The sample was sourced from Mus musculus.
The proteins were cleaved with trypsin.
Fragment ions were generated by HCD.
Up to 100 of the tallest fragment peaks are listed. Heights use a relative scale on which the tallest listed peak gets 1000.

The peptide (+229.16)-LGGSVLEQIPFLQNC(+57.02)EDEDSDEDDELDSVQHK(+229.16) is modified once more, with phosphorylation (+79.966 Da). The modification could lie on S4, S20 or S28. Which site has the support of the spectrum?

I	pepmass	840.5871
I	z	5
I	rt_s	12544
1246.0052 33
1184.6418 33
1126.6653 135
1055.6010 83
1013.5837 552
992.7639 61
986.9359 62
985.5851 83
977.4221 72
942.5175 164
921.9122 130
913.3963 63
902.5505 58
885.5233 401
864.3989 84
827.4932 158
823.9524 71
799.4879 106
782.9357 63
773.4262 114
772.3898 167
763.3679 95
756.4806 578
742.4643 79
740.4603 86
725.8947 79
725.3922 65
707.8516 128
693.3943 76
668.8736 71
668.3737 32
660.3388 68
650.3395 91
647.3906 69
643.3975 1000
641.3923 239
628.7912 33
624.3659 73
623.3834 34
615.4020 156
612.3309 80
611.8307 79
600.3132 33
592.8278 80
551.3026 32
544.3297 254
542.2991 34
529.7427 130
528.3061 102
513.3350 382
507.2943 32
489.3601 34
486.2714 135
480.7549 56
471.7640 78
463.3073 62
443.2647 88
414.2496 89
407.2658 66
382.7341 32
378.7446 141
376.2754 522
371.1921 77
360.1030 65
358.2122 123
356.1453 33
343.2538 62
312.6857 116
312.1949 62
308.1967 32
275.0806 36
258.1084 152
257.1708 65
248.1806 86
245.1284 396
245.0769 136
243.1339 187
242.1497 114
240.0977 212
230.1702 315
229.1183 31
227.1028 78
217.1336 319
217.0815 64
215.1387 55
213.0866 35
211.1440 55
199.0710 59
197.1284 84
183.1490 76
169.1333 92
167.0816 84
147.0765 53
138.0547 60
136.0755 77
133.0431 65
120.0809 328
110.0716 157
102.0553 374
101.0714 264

The assignment to S20 agrees with y10++ at 707.8516, y5 at 827.4932 and y6 at 942.5175, while the assignment to S28 does not. Putting the modification on S20 matches b5 at 643.3975, b6 at 756.4806 and b8 at 1013.5837; putting it on S4 does not. The modification lies on S20, hence (+229.16)-LGGSVLEQIPFLQNC(+57.02)EDEDS(+79.97)DEDDELDSVQHK(+229.16).

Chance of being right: 99%
Peak identities:
- 643.3975: b5
- 756.4806: b6
- 1013.5837: b8
- 376.2754: y1
- 885.5233: b7
- 245.1284: internal-PF
- 513.3350: y2
- 102.0553: Imm-E
- 120.0809: Imm-F
- 217.1336: internal-PF-CO
- 230.1702: cleaved tag
- 101.0714: Imm-Q
- 544.3297: b4
- 641.3923: y3
- 240.0977: internal-EQ-H2O
- 243.1339: internal-LE
- 942.5175: y6
- 827.4932: y5
- 110.0716: Imm-H
- 615.4020: a5
- 258.1084: internal-EQ
- 245.0769: internal-ED
- 486.2714: internal-QIPF
- 1126.6653: b9
- 921.9122: y14-H3PO4++
- 707.8516: y10++
- 358.2122: internal-IPF
- 312.6857: y3-NH3++
- 242.1497: internal-QI
- 528.3061: y7++
- 763.3679: y11-H2O++
- 650.3395: y9++
- 414.2496: y5++
- 740.4603: y4
- 864.3989: y13-H3PO4++
- 985.5851: a8
- 1055.6010: y7
- 592.8278: y8++
- 471.7640: y6++
- 371.1921: internal-LEQ
- 183.1490: internal-IP-CO
- 624.3659: y3-NH3
- 257.1708: y2++
- 133.0431: Imm-C(cam)
- 360.1030: internal-DED
- 217.0815: internal-ED-CO
- 343.2538: b1
- 215.1387: internal-LE-CO
- 211.1440: internal-IP
- 275.0806: internal-NC(+57.02)
- 623.3834: y3-H2O
- 1184.6418: y8
- 600.3132: internal-PFLQN
- 229.1183: internal-LD